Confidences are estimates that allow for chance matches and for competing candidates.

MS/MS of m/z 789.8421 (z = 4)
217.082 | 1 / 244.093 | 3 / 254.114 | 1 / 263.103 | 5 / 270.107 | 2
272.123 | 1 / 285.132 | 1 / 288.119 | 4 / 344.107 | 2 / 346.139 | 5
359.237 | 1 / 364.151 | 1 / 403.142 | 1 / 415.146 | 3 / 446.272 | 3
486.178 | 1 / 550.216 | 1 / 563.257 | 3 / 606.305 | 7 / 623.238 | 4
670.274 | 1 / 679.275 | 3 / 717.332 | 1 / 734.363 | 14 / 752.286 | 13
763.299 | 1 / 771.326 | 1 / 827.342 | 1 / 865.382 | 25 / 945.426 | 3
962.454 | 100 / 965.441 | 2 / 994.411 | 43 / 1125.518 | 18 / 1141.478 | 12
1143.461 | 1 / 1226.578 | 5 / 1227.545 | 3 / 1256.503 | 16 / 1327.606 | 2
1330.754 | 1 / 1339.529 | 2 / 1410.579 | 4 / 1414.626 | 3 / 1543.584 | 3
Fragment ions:
359.237: y3
446.272: y4
606.305: y5
734.363: y6
962.454: y8
1125.518: y9
563.257: y9++
1226.578: y10
1327.606: y11
1414.626: y12
344.107: b3
415.146: b4
486.178: b5
623.238: b6
752.286: b7
865.382: b8
994.411: b9
1141.478: b10
1256.503: b11
679.275: b12++
717.332: y6-NH3
945.426: y8-NH3
1339.529: b12-H2O
670.274: b12-H2O++
1410.579: b13-H2O
763.299: b14-H2O++
827.342: b16-H2O++
217.082: internal DT
244.093: internal DAG
263.103: internal FD
270.107: internal DTA-H2O
288.119: internal DTA
346.139: internal FDT-H2O
364.151: internal FDT
Ranked matches:
  [Acetyl]-ADDAAHELEFDTADAGASTTYPMQC[Carbamidomethyl]SALR (prob. 99%)
Modified residues: acetylation on the N-terminus and carbamidomethylation on C25
Chemical formula: C131H198N36O51S2
Theoretical neutral mass: 3155.3448 Da
Matched intensity: 95%
Bond coverage: 19 of 28
From protein: Eukaryotic translation initiation factor 5A (BJF96_g2494, A0A2J8CAU8)
Neutral mass: 3155.339 Da
Order not fixed by the main ion series: A1-D3, A13-A17, P22-M23, A27-R29

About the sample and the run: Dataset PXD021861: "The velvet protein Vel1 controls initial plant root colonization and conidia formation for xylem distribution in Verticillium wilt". Origin (species): Verticillium dahliae JR2. Recorded for this sample: strain: JR2; material: mycelium; medium: potato dextrose medium; time: 72 h growth; extract: GFP-Trap affinity pull-down. The proteins underwent trypsin digestion. Instrument = Q Exactive HF. Peaks come from MaxQuant's processed lists, in which most multiply charged fragments are given as 1+.